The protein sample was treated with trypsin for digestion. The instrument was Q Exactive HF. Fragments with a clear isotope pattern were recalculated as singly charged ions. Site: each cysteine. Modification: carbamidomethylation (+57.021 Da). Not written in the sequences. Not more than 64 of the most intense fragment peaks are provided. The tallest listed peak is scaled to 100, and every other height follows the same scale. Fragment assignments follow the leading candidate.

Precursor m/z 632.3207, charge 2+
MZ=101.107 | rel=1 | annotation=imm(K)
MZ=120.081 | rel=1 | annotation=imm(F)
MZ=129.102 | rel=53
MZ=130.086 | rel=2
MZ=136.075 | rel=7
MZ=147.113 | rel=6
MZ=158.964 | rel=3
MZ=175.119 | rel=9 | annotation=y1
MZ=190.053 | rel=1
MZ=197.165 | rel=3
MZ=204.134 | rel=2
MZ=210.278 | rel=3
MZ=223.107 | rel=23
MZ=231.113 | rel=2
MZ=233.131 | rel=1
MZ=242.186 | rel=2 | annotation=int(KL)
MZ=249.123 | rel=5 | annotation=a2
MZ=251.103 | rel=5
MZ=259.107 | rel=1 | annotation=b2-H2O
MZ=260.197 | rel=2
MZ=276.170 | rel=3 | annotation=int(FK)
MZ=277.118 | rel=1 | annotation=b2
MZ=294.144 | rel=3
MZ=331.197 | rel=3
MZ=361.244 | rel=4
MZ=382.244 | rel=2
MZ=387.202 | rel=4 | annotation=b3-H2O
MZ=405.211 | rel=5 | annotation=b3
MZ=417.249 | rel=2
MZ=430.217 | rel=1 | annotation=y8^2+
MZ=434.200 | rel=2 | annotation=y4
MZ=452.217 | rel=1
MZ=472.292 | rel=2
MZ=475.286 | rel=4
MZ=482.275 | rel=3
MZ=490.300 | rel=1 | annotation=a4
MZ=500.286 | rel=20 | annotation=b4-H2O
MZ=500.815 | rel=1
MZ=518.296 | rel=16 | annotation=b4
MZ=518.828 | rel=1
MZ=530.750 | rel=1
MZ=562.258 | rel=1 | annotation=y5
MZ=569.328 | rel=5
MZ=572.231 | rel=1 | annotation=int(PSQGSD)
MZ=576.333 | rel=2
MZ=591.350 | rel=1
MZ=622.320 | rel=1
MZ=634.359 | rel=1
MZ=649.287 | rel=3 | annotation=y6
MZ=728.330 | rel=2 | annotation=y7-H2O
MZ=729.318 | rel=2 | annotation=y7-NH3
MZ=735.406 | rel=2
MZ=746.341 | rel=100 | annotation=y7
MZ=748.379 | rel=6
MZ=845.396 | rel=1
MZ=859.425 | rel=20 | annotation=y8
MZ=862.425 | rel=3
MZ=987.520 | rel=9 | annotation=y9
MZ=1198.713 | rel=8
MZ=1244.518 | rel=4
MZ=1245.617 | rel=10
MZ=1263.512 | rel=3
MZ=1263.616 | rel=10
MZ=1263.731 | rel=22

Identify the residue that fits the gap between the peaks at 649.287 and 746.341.
Peak-to-peak difference 97.054; matches proline (P), residue mass 97.053.

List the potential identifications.
EFKLPSQGSDR
Confidence: 0.99
Other contenders: none

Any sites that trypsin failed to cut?
1 in total, after K3.

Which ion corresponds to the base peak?
At m/z 746.341: y7, corresponding to the last 7 residues (PSQGSDR), charge 1+.